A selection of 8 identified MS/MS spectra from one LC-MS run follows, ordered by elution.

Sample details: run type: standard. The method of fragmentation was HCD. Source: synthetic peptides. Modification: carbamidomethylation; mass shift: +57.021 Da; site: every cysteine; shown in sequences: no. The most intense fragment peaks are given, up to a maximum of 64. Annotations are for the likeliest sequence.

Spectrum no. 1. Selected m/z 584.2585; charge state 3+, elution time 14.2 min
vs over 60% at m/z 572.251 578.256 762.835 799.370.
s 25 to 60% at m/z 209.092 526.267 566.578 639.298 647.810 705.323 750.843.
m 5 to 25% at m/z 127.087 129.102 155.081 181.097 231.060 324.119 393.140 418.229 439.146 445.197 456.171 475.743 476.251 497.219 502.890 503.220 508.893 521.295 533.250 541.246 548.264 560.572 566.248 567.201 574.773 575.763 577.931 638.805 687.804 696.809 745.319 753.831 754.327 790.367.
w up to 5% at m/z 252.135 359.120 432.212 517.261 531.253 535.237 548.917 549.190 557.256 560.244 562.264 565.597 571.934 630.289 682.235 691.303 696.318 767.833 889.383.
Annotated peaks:
521.295,y5
418.229,y8^2
475.743,y9^2
526.267,y10^2
647.810,y12^2
705.323,y13^2
762.835,y14^2
508.893,y14^3
541.246,y15^3
129.102,y1-H2O
517.261,y10-H2O^2
574.773,y11-H2O^2
638.805,y12-H2O^2
639.298,y12-NH3^2
696.318,y13-H2O^2
696.809,y13-NH3^2
753.831,y14-H2O^2
754.327,y14-NH3^2
209.092,b2-H2O
324.119,b3-H2O
439.146,b4-H2O
567.201,b5-H2O
682.235,b6-H2O
578.256,parent-H2O^3
231.060,int(DD)
359.120,int(DDQ)
456.171,int(PDDQ)
Potential peptides: {"EPDDQDTDGEKSVTSK": 0.90}
Calculated mass: 1749.7541 Da

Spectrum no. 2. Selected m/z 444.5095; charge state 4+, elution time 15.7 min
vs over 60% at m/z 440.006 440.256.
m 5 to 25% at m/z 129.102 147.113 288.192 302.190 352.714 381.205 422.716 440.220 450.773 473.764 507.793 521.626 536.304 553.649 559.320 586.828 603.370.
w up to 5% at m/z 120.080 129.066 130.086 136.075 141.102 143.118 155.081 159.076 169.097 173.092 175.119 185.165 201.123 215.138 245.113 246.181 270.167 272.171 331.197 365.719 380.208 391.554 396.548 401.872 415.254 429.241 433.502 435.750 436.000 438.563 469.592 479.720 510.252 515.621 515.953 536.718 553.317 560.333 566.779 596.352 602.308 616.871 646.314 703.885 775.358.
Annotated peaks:
175.119,y1
365.719,y6^2
415.254,y7^2
450.773,y8^2
507.793,y9^2
536.304,y10^2
586.828,y11^2
391.554,y11^3
703.885,y13^2
469.592,y13^3
521.626,y14^3
559.320,y15^3
603.370,b5
302.190,b5^2
352.714,b6^2
473.764,b9^2
429.241,b8-H2O^2
185.165,a2
440.006,parent-H2O^4
440.256,parent-NH3^4
155.081,int(TA-H2O)
159.076,int(TG)
173.092,int(TA)
201.123,int(VT)
Potential peptides: {"VLRPHTGNAVTAQRVR": 0.99}
Calculated mass: 1774.0074 Da

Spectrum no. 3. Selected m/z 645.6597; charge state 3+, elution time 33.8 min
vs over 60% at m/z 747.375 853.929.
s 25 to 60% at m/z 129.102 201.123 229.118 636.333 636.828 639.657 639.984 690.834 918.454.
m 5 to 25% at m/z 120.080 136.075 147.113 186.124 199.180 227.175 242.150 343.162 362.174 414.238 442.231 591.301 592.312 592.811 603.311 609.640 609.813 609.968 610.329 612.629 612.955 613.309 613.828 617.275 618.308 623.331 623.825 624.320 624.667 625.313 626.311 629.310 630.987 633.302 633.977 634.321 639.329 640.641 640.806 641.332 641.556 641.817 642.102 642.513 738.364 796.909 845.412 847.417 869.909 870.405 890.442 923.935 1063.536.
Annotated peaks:
147.113,y1
626.311,y10^2
690.834,y11^2
747.375,y12^2
796.909,y13^2
853.929,y14^2
918.454,y15^2
229.118,b2
343.162,b3
442.231,b4
129.102,y1-H2O
845.412,y14-NH3^2
738.364,b7-NH3
201.123,a2
414.238,a4
639.657,parent-H2O^3
639.984,parent-NH3^3
136.075,imm. Y
Potential peptides: {"VENVLEATCRPNLYEK": 0.90}
Calculated mass: 1933.9568 Da

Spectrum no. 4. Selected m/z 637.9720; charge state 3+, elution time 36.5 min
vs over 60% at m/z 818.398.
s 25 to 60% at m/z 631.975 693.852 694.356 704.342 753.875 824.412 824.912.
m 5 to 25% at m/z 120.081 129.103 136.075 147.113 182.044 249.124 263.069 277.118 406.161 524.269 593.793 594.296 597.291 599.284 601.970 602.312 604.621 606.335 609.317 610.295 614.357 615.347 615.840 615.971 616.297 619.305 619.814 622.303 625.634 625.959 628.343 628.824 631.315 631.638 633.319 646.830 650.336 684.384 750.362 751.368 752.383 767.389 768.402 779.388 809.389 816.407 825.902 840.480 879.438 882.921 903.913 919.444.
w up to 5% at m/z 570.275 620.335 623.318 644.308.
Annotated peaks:
597.291,y10^2
646.830,y11^2
704.342,y12^2
753.875,y13^2
882.921,y15^2
277.118,b2
406.161,b3
818.398,b7
809.389,y14-H2O^2
249.124,a2
120.081,imm. F
136.075,imm. Y
Potential peptides: {"FEEVDVVERGGNYGWR": 0.90}
Calculated mass: 1910.8911 Da

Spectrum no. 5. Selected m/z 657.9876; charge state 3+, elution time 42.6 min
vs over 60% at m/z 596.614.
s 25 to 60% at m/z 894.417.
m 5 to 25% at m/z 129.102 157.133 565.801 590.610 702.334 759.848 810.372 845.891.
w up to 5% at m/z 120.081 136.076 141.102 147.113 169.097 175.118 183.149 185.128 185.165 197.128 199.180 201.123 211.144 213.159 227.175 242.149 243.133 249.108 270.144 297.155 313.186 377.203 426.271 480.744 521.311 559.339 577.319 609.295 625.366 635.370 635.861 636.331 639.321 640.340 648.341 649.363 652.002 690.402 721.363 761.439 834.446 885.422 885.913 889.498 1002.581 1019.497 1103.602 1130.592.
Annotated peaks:
175.118,y1
480.744,y7^2
609.295,y9^2
702.334,y10^2
759.848,y11^2
810.372,y12^2
845.891,y13^2
894.417,y14^2
596.614,y14^3
185.128,b2
157.133,a2
270.144,int(PAT)
Potential peptides: {"AIPATDWQEWVPSRCR": 0.99}
Calculated mass: 1970.9421 Da

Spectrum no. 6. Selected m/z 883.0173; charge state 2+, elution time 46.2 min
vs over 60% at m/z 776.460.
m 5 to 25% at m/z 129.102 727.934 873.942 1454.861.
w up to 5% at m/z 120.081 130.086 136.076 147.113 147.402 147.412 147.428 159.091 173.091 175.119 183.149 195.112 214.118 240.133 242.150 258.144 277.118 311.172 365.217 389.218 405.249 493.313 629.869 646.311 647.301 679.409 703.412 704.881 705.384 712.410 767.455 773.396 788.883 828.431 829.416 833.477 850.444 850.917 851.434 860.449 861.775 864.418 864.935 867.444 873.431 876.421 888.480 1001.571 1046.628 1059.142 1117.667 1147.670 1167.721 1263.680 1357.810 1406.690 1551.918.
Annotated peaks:
147.113,y1
365.217,y3
493.313,y4
1046.628,y9
1147.670,y10
1357.810,y12
679.409,y12^2
1454.861,y13
727.934,y13^2
1551.918,y14
776.460,y14^2
833.477,y15^2
214.118,b2
311.172,b3
129.102,y1-H2O
130.086,y1-NH3
767.455,y14-H2O^2
195.112,int(PP)
405.249,int(PPPI)
120.081,imm. F
Potential peptides: {"VNPPPITPLETIKAFK": 0.99}
Calculated mass: 1764.0186 Da

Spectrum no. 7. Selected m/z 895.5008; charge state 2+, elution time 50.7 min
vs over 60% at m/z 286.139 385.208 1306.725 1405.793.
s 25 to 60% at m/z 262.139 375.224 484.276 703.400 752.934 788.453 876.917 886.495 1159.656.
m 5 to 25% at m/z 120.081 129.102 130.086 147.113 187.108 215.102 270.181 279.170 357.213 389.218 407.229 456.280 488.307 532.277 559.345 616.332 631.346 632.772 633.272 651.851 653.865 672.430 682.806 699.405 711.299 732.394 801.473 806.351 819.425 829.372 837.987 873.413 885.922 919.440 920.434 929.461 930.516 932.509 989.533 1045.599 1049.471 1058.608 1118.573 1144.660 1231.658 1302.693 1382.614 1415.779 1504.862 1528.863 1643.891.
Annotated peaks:
147.113,y1
262.139,y2
375.224,y3
488.307,y4
559.345,y5
672.430,y6
801.473,y7
930.516,y8
1058.608,y9
1159.656,y10
1306.725,y11
653.865,y11^2
1405.793,y12
703.400,y12^2
1504.862,y13
752.934,y13^2
788.453,y14^2
837.987,y15^2
215.102,b2
286.139,b3
385.208,b4
484.276,b5
631.346,b6
732.394,b7
989.533,b9
1118.573,b10
1231.658,b11
616.332,b11^2
1302.693,b12
651.851,b12^2
1415.779,b13
1528.863,b14
1643.891,b15
129.102,y1-H2O
130.086,y1-NH3
357.213,y3-H2O
187.108,a2
456.280,a5
886.495,parent-H2O^2
270.181,int(VAV)
120.081,imm. F
Potential peptides: {"DVAVVFTKEELALLDK": 0.99}
Calculated mass: 1788.9873 Da

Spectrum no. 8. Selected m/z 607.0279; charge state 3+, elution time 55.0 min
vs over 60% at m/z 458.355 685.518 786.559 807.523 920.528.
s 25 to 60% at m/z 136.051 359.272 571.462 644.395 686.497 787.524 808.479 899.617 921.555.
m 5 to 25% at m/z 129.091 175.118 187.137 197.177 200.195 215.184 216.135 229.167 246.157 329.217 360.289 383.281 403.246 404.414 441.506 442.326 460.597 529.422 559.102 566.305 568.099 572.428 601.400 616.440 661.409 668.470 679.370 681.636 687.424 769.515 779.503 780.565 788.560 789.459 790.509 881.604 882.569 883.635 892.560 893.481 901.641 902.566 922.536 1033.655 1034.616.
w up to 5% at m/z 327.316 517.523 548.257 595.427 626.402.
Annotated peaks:
175.118,y1
246.157,y2
789.459,y14^2
329.217,b3
Potential peptides: {"KISTVDYILTNLVIAR": 0.90}
Calculated mass: 1818.0615 Da